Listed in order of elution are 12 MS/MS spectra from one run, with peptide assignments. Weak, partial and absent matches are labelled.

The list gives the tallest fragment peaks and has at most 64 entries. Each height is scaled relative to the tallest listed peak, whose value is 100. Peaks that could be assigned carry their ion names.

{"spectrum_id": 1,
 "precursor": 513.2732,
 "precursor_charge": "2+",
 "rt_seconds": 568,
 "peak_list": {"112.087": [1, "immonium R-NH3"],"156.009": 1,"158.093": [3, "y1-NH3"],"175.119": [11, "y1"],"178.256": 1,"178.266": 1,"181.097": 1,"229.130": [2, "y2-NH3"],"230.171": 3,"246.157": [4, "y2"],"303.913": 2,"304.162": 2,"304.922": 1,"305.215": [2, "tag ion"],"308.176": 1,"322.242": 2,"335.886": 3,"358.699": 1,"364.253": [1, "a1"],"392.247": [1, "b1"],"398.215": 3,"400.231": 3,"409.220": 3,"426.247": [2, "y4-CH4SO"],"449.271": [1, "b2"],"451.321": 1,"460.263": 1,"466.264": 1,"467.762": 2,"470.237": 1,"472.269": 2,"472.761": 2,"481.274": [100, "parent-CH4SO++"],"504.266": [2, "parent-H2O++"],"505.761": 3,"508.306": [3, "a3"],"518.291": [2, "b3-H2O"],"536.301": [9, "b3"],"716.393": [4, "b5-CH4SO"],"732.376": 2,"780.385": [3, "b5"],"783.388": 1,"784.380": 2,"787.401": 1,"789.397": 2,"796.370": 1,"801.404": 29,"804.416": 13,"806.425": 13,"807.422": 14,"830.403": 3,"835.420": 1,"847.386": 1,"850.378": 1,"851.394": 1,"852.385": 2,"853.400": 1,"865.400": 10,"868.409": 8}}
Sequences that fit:
1) [+304.2071]-SGSPM[+15.9949]AR (fairly confident)
Mods: a TMTpro tag on the N-terminus and oxidation on M5
Monoisotopic mass: 1024.5296 Da
Share of listed intensity explained: 51%
Species: Mus musculus
Measured neutral mass: 1024.532 Da

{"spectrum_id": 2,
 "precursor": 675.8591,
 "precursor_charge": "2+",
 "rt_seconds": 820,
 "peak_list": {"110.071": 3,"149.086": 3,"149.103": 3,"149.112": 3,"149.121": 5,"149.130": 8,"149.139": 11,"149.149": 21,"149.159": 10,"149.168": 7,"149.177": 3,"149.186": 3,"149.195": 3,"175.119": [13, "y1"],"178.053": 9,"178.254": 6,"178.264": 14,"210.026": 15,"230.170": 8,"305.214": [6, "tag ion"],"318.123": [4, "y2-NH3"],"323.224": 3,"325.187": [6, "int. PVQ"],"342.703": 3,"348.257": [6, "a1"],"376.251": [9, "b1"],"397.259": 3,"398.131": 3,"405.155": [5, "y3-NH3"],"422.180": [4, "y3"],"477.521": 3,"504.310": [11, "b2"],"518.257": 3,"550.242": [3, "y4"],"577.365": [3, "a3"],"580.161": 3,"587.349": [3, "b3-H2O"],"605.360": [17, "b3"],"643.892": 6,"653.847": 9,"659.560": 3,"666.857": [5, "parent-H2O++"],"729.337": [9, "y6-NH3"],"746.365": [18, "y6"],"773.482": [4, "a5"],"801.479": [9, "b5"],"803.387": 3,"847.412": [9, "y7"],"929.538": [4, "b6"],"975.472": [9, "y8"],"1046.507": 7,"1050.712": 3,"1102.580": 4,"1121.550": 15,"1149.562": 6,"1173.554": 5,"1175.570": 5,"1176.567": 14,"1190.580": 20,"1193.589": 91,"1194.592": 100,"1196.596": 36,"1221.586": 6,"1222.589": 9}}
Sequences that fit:
1) [+304.2071]-AQTPVQSC[+57.0215]R (confident)
Mods: a TMTpro tag on the N-terminus and carbamidomethylation on C8
Monoisotopic mass: 1349.7046 Da
Share of listed intensity explained: 24%
Species: Mus musculus
Measured neutral mass: 1349.704 Da

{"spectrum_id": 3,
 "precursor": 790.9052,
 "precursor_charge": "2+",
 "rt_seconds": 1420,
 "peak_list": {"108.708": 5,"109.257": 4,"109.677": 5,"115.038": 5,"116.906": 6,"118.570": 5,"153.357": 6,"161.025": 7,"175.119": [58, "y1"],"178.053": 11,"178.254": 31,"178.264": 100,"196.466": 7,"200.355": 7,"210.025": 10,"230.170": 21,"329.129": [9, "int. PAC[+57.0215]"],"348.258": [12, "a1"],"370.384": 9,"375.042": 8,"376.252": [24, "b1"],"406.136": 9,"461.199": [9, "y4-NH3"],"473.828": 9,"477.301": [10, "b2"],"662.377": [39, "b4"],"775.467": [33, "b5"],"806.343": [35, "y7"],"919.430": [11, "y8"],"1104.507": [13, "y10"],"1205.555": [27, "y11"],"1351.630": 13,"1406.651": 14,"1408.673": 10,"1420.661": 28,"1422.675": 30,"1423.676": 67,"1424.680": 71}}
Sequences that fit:
1) [+304.2071]-ATANLPAC[+57.0215]STDR (fairly confident)
Mods: a TMTpro tag on the N-terminus and carbamidomethylation on C8
Monoisotopic mass: 1579.7949 Da
Share of listed intensity explained: 36%
Species: Mus musculus
Measured neutral mass: 1579.796 Da

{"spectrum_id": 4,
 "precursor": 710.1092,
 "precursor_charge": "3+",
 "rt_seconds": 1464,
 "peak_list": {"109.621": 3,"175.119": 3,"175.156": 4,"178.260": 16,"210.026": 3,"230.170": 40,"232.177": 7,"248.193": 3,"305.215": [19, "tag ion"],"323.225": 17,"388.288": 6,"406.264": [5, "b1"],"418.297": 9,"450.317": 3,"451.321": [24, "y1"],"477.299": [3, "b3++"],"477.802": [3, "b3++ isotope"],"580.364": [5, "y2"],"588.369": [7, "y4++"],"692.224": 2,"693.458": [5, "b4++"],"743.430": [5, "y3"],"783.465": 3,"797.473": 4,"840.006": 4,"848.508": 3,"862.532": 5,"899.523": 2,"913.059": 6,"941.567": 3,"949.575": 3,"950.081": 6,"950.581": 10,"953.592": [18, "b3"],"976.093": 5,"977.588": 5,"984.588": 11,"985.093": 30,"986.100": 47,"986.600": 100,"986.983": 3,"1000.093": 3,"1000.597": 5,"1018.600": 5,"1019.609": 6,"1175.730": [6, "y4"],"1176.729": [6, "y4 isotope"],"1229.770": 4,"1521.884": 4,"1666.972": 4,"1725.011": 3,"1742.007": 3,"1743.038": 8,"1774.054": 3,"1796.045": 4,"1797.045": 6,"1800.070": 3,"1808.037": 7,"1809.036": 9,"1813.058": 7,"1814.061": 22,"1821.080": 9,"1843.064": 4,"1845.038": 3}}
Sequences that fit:
1) [+304.2071]-TK[+304.2071]DK[+304.2071]YEK[+304.2071] (fairly confident)
Mods: a TMTpro tag on the N-terminus, a TMTpro tag on K2, a TMTpro tag on K4 and a TMTpro tag on K7
Monoisotopic mass: 2127.3046 Da
Share of listed intensity explained: 18%
Species: Mus musculus
Measured neutral mass: 2127.306 Da

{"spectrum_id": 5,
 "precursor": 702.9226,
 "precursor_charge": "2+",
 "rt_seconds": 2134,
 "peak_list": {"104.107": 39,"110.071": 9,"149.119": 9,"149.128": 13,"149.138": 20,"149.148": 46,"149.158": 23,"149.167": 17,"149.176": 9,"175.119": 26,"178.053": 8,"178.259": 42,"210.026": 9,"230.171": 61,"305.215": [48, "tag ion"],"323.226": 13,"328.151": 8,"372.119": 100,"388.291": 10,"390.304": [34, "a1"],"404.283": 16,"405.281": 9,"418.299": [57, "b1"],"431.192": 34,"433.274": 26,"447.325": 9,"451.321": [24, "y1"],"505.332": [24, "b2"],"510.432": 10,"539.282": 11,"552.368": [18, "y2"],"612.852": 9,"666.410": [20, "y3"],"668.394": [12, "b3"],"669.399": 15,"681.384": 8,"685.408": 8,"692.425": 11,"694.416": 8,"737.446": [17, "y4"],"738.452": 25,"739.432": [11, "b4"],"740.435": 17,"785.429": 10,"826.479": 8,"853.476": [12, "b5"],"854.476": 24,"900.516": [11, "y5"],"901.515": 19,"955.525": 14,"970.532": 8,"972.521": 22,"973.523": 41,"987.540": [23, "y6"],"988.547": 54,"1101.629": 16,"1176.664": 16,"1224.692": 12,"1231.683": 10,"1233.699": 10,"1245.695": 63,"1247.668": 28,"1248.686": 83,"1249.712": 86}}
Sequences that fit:
1) [+304.2071]-ISYANTK[+304.2071] (confident)
Mods: a TMTpro tag on the N-terminus and a TMTpro tag on K7
Monoisotopic mass: 1403.8270 Da
Share of listed intensity explained: 21%
Species: Mus musculus
Measured neutral mass: 1403.831 Da

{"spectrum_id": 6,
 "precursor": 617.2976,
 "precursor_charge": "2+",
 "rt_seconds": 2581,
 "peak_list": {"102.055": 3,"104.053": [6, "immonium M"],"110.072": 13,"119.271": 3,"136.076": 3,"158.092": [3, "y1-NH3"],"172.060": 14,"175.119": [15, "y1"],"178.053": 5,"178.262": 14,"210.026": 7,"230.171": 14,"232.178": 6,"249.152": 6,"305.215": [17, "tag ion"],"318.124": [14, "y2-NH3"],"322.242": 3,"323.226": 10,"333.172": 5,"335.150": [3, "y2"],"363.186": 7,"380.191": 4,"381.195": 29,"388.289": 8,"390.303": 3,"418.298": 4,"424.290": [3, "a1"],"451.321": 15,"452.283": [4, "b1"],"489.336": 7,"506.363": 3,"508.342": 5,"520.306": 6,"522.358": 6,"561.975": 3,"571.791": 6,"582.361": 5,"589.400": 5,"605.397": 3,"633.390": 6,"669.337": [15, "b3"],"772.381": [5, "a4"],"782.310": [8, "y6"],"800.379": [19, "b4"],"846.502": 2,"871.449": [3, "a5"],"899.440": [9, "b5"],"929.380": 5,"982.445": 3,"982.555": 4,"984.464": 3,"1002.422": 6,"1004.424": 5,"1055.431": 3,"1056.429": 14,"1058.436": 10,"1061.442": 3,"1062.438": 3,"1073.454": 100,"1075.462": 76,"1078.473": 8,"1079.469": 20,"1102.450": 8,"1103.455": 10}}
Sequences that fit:
1) [+304.2071]-FGC[+57.0215]MVC[+57.0215]R (confident)
Mods: a TMTpro tag on the N-terminus, carbamidomethylation on C3 and carbamidomethylation on C6
Monoisotopic mass: 1232.5789 Da
Share of listed intensity explained: 20%
Species: Mus musculus
Measured neutral mass: 1232.581 Da

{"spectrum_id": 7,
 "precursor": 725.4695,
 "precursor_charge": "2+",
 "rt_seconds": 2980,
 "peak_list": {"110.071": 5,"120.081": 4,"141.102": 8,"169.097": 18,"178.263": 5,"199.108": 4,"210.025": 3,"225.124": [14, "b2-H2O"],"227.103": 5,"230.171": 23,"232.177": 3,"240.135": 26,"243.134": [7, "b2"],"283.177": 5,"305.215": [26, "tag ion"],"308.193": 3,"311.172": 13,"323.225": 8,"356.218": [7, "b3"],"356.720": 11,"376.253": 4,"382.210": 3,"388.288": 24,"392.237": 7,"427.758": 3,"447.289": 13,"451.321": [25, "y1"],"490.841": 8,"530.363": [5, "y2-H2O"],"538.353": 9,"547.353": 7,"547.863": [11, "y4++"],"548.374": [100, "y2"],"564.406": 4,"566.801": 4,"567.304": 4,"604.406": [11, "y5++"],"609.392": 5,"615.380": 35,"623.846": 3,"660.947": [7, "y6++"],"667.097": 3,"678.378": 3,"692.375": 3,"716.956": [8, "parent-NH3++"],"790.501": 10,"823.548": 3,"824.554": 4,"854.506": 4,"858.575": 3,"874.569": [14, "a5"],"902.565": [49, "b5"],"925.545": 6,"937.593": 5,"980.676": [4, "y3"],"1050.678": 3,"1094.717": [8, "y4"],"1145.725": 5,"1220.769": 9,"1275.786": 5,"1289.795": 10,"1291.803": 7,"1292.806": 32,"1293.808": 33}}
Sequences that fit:
1) [+42.0106]-SLLNK[+304.2071]PK[+304.2071] (confident)
Mods: acetylation on the N-terminus, a TMTpro tag on K5 and a TMTpro tag on K7
Monoisotopic mass: 1448.9212 Da
Share of listed intensity explained: 41%
Species: Mus musculus
Measured neutral mass: 1448.924 Da

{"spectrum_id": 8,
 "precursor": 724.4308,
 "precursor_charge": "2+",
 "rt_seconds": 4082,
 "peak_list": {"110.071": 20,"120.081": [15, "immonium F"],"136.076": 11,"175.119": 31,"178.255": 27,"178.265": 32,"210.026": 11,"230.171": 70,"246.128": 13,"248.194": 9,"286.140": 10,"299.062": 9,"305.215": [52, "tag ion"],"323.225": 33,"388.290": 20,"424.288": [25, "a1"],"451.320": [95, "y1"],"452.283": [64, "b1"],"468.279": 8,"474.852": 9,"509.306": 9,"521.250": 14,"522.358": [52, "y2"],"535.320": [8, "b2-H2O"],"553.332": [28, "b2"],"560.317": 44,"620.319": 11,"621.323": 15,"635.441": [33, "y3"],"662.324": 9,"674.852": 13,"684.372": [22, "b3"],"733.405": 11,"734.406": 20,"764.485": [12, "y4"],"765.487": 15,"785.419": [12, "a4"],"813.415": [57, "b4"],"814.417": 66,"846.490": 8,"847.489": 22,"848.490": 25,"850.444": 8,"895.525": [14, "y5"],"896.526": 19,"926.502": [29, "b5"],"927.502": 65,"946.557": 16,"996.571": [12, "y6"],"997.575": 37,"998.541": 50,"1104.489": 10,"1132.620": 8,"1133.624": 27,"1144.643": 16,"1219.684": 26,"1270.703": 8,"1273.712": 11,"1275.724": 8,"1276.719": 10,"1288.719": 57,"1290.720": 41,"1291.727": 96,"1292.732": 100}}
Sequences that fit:
1) [+304.2071]-FTMELAK[+304.2071] (confident)
Mods: a TMTpro tag on the N-terminus and a TMTpro tag on K7
Monoisotopic mass: 1446.8402 Da
Share of listed intensity explained: 30%
Species: Mus musculus
Measured neutral mass: 1446.847 Da

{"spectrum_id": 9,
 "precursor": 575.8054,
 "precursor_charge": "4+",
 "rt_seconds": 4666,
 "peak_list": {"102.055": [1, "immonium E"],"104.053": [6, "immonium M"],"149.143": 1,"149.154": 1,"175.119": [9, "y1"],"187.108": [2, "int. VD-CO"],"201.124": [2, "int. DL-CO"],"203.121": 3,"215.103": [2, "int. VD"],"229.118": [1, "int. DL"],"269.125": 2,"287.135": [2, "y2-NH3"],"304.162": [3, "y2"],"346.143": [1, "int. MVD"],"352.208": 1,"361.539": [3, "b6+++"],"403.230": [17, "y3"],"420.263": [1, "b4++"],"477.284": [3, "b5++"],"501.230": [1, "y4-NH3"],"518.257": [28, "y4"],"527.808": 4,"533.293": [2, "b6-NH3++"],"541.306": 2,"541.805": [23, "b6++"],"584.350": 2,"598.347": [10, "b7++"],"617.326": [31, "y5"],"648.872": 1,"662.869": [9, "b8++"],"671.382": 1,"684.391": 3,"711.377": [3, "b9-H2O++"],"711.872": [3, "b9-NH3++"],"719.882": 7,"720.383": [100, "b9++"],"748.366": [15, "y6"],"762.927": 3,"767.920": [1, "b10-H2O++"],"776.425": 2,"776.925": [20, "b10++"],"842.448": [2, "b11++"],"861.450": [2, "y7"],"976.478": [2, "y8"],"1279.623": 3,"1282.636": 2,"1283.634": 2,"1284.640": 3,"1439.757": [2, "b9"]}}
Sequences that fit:
1) [+304.2071]-HRLQNEIEDLMVDVER (confident)
Mods: a TMTpro tag on the N-terminus
Monoisotopic mass: 2299.1915 Da
Share of listed intensity explained: 88%
Measured neutral mass: 2299.192 Da

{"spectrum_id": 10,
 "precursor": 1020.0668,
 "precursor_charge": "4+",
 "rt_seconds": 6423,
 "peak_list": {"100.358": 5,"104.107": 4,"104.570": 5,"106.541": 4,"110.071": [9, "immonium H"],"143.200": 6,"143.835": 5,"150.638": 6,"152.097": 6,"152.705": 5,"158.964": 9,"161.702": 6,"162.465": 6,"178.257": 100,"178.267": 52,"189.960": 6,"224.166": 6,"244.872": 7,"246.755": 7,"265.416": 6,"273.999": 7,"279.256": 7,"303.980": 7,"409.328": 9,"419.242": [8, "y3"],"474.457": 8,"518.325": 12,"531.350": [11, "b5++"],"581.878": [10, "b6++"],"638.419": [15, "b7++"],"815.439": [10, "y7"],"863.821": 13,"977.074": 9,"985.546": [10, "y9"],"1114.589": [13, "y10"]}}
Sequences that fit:
1) [+304.2071]-AK[+304.2071]GPVTIPYPLFQSHVEDLYVEGLPEGIPFR (tentative)
Measured neutral mass: 4076.238 Da

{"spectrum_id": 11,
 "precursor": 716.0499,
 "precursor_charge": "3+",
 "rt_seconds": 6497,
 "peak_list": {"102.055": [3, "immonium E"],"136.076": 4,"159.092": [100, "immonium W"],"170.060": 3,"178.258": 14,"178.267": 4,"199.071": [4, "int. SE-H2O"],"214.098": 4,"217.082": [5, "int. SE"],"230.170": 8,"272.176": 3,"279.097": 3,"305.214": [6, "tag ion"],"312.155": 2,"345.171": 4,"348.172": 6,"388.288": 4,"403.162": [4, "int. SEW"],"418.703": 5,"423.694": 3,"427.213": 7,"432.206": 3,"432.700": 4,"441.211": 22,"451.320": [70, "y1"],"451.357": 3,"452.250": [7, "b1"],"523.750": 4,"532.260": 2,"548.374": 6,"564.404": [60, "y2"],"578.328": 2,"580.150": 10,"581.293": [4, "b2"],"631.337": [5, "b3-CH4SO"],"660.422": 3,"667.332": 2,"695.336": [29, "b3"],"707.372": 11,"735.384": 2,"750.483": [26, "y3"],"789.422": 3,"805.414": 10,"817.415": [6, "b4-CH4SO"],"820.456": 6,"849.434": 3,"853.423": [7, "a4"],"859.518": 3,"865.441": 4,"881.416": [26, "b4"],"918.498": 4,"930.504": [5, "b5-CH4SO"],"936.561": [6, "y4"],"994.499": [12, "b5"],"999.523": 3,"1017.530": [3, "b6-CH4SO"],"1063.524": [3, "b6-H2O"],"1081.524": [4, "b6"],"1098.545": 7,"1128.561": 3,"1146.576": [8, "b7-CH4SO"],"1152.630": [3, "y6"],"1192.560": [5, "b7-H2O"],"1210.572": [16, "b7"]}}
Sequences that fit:
1) [+304.2071]-M[+15.9949]ENWLSEWWLK[+304.2071] (confident)
Mods: a TMTpro tag on the N-terminus, oxidation on M1 and a TMTpro tag on K11
Monoisotopic mass: 2145.1214 Da
Share of listed intensity explained: 69%
Species: Mus musculus
Measured neutral mass: 2145.128 Da

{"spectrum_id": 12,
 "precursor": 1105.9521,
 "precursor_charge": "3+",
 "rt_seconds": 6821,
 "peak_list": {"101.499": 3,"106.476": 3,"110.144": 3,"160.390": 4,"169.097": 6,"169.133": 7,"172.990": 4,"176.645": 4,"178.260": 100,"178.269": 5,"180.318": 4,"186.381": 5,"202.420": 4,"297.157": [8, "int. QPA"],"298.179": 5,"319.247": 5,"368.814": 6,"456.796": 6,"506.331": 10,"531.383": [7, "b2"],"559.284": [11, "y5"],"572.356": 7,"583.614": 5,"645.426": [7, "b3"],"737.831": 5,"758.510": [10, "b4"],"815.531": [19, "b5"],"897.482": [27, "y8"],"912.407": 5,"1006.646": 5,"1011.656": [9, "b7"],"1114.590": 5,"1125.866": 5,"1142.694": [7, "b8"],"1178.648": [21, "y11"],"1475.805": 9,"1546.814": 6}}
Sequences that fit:
1) [+304.2071]-IINLGPVMLISEEQPAQPALPIQPEGTR (fairly confident)
Mods: a TMTpro tag on the N-terminus
Monoisotopic mass: 3314.8233 Da
Share of listed intensity explained: 35%
Species: Mus musculus
Measured neutral mass: 3314.834 Da

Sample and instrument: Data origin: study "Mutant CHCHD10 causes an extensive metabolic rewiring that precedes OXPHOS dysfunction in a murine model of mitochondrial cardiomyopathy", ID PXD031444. The sample is from Mus musculus. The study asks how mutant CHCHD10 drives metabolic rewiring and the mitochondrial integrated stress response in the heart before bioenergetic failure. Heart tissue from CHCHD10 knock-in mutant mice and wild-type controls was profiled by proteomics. The sample: material: heart. Digested with trypsin. The instrument was Orbitrap Fusion Lumos, and the fragmentation method was HCD.